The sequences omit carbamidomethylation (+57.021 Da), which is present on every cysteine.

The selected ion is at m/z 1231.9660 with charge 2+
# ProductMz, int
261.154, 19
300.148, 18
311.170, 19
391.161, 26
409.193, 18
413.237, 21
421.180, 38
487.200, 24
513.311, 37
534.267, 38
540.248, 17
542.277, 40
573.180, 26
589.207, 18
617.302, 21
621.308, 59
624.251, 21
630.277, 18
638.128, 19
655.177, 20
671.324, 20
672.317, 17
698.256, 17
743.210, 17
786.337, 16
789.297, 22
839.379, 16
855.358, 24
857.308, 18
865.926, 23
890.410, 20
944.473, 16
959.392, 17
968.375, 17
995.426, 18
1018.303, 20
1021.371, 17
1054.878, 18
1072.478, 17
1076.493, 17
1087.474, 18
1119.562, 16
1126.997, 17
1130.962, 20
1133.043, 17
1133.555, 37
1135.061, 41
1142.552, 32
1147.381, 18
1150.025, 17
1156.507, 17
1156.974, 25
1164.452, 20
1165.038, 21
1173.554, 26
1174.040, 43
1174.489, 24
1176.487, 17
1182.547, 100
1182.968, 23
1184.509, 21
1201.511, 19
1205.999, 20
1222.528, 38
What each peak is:
261.154: y2
413.237: b4
421.180: y3
487.200: VEEE internal
534.267: y4
542.277: b5
621.308: y5
671.324: b6
786.337: b7
855.358: b8-H2O
1072.478: b10
1147.381: y9
1164.452: y10-H3PO4
1182.968: parent-H3PO4²⁺
1184.509: b11-NH3
1201.511: b11
Proposed peptide: LAVEEEDSQAEDS(+79.97)DEDSLCNK - probable, 85%; else LAVEEEDSQAEDSDEDS(+79.97)LCNK - unlikely, 15%
The site of the modification is ambiguous.
Calculated mass: 2461.9316 Da; Precursor mass error: -5.7 ppm; Bond coverage: 11 of 20; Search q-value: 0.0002; Protein: E3 ubiquitin-protein ligase UBR4 (UBR4, Q5T4S7); Neutral mass: 2461.917 Da; Cleavage: one end was not made by the enzyme

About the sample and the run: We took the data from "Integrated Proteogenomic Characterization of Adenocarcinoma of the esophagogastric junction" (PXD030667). The biological material was derived from Homo sapiens. The proteins were cleaved with trypsin. Tandem mass spectra were obtained on autoflex.